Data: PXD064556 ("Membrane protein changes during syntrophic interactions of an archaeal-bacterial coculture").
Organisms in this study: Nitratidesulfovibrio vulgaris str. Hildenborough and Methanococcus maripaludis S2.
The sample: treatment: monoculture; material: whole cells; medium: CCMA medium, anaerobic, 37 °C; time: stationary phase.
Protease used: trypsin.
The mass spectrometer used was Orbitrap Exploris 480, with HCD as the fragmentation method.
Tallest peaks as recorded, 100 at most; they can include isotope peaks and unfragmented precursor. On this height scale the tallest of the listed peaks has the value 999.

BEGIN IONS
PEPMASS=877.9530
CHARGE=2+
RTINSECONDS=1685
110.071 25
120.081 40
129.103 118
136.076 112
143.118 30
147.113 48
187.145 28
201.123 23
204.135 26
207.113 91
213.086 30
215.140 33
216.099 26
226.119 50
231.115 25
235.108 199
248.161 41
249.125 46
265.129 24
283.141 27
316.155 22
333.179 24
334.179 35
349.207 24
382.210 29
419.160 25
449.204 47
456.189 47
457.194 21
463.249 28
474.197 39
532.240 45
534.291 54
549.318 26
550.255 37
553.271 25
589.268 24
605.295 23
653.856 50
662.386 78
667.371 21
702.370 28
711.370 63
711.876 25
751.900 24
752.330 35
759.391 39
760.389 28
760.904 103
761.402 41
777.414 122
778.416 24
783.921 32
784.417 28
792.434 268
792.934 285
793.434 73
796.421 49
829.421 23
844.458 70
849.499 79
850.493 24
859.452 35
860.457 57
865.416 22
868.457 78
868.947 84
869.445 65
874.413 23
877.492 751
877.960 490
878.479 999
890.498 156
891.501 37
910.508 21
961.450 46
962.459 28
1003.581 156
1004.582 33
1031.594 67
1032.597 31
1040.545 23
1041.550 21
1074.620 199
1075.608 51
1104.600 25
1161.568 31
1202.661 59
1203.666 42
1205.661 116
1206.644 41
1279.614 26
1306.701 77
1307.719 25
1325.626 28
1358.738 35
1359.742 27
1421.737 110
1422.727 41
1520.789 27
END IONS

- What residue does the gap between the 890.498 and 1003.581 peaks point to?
  A difference of 113.083 is observed; it matches leucine or isoleucine (L/I), residue mass 113.084.

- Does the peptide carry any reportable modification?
  Modifications to report: none.

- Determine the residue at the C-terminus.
  K = lysine.

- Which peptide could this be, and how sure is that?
  YAVDTMALLDKANTTK
Certainty: 0.99
Lower-ranked matches: -

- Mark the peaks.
  prec(2+) (877.960) | b2 (235.108) | y10 (1074.620) | y8 (890.498) | y9 (1003.581) | y7 (777.414) | y1-H2O (129.103) | y11 (1205.661) | Imm-Y (136.076) | y13 (1421.737) | y14(2+) (760.904) | a2 (207.113) | prec-H2O(2+) (868.947) | y6 (662.386) | y12 (1306.701) | prec-H2O(2+) 13C (869.445) | y13(2+) (711.370) | y5 (534.291) | y12(2+) (653.856) | y15(2+) (796.421) | y1 (147.113) | b4 (449.204) | b5-H2O (532.240) | y14(2+) 13C (761.402) | y2 (248.161) | b5 (550.255) | y8 13C (891.501) | b3 (334.179) | b7 (752.330) | y9 13C (1004.582) | y4 (463.249) | y13-H2O(2+) (702.370) | y14 (1520.789) | int(NT) (216.099) | int(DTMA) (419.160) | y13(2+) 13C (711.876) | y7 13C (778.416) | y3 (349.207) | y14-H2O(2+) (751.900) | b8 (865.416)

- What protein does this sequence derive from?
  Hydroxylamine reductase (hcp, Q6LZA9, Methanococcus maripaludis), residues 203 to 218.

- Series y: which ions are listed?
  y1, y2, y3, y4, y5, y6, y7, y8, y9, y10, y11, y12, y13, y14 and y15.

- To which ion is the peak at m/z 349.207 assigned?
  m/z 349.207 corresponds to y3, i.e. the last 3 residues (TTK), charge 1+.

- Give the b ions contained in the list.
  b2, b3, b4, b5, b7 and b8.